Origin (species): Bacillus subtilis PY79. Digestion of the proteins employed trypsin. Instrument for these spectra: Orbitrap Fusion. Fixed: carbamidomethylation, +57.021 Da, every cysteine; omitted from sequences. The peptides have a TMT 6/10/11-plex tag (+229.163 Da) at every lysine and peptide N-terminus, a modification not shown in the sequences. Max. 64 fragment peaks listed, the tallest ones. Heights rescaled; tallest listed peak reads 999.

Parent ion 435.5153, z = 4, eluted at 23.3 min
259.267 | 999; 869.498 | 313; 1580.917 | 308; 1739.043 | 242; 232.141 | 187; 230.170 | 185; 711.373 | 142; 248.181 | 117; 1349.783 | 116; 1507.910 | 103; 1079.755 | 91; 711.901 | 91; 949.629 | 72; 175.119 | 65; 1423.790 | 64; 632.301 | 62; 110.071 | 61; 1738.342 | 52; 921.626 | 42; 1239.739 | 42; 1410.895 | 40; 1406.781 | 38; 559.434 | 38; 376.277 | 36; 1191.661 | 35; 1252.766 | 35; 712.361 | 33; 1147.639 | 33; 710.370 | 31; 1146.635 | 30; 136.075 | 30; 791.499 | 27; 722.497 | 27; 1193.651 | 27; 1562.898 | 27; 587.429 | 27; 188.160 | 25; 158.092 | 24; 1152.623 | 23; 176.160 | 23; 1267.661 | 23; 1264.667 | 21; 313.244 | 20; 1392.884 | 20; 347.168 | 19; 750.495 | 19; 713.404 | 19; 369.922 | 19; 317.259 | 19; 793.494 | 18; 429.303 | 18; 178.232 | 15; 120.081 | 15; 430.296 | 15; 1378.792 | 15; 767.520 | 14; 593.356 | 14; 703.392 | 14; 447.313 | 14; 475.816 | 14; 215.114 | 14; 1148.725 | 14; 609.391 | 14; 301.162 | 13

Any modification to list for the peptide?
Yes. Modification list: deamidation on N7.

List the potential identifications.
KYKPTSN(+0.98)GR
How sure: 99%

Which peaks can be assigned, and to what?
136.075 → imm. Y
158.092 → y1-NH3
175.119 → y1
215.114 → y2-NH3
230.170 → intact tag
232.141 → y2
347.168 → y3
369.922 → b3^3
559.434 → a1
587.429 → b1
632.301 → y6
722.497 → a2
750.495 → b2
1079.755 → a3
1152.623 → y8
1392.884 → b6
1507.910 → b7
1739.043 → precursor